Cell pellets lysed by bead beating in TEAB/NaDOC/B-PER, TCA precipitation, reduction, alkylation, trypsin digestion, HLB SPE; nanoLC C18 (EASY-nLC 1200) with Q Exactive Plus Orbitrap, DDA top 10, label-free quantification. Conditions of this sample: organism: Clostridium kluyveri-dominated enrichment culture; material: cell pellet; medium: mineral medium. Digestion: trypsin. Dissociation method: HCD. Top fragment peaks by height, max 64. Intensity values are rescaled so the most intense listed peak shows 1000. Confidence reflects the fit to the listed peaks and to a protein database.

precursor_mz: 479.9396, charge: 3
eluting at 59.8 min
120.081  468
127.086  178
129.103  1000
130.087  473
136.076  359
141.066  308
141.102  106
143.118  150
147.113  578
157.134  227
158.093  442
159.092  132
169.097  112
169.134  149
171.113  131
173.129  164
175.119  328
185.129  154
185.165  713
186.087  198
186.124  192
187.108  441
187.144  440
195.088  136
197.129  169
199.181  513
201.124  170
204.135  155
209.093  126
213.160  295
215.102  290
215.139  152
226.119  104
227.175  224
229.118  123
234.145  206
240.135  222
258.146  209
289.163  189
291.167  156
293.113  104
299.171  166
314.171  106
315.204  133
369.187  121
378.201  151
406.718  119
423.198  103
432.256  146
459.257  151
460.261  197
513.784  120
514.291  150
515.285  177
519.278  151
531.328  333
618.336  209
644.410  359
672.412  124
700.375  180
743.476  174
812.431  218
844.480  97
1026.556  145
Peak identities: 147.113 -> y1, 204.135 -> y2, 291.167 -> y3, 519.278 -> y5, 812.431 -> y8, 406.718 -> y8++, 1026.556 -> y10, 513.784 -> y10++, 186.087 -> b2, 299.171 -> b3, 129.103 -> y1-H2O, 130.087 -> y1-NH3, 186.124 -> y2-H2O, 187.108 -> y2-NH3, 158.093 -> a2, 423.198 -> int. GHVE
Proposed sequence: NALITIGHVEVSGK
Confidence: firm
Other candidates: none in contention
Mods: none; Formula: C63H108N18O20; Matched intensity: 31%; Cleavages seen: 8 of 13; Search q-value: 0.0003; Precursor neutral mass: 1436.797 Da; Order not fixed by the main ion series: N1-A2, T5-I6, G7-V9, E10-V11